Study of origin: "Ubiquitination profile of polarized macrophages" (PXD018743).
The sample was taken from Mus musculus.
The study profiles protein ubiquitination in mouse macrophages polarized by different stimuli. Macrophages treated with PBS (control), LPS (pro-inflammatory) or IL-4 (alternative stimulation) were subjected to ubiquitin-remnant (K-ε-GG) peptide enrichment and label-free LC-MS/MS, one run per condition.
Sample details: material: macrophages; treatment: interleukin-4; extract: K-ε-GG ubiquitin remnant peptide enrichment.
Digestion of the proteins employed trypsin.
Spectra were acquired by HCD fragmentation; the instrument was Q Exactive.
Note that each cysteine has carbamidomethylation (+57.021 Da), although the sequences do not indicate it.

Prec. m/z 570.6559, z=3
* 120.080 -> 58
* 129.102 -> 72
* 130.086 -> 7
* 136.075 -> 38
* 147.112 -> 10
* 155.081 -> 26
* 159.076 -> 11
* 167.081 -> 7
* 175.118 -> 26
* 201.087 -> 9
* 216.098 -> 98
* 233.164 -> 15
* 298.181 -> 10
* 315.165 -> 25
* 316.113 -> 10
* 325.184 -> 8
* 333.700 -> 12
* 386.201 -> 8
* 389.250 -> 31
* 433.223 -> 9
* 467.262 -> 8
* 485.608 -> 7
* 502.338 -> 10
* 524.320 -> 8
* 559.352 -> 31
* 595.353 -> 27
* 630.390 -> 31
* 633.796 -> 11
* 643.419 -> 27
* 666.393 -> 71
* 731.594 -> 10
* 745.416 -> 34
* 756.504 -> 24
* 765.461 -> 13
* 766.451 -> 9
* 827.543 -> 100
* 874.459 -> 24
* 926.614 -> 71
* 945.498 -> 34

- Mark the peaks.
  y(1) +K (147.112), y(2) +K(gg) (389.250), y(3) +L (502.338), y(4) +G (559.352), y(5) +A (630.390), y(6) +D (745.416), y(7) +E (874.459), y(8) +A (945.498), b(6) (524.320), b(7) +A (595.353), b(7)++ (298.181), b(8) +A (666.393), b(8)++ (333.700), b(9) +V (765.461), y(1)-H2O (129.102), y(1)-NH3 (130.086), b(8)-NH3++ (325.184), int AED (316.113), int PGVAAA (467.262)

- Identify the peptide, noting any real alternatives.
  1) KAPGVAAAVAEDAGLK(gg)K (0.99)

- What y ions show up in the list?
  y1, y2, y3, y4, y5, y6, y7 and y8.

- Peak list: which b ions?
  b6, b7, b8 and b9.